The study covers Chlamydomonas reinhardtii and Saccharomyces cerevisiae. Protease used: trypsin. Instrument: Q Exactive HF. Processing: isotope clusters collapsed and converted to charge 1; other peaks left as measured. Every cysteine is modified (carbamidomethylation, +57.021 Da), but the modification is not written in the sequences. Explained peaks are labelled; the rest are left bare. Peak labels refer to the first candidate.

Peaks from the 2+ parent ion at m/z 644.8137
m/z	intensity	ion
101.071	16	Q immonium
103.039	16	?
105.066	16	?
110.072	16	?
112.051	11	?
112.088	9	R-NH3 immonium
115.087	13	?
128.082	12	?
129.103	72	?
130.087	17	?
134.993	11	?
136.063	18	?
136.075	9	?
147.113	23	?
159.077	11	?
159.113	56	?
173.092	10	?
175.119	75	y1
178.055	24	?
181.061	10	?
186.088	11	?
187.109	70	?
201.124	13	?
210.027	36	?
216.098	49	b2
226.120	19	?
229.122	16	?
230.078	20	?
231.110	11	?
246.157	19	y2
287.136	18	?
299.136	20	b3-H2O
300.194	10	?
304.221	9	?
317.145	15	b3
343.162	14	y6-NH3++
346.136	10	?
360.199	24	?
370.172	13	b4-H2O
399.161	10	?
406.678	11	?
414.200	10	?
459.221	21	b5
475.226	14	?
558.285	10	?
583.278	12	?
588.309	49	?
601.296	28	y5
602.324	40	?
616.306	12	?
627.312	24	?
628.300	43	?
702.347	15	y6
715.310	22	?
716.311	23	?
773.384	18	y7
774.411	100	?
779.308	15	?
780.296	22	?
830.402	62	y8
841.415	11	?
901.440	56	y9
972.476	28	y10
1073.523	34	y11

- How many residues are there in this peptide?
  The peptide has 13 residues.

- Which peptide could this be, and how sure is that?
  SQTAAGATPEEAR 0.90

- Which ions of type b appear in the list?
  b2, b3 and b5.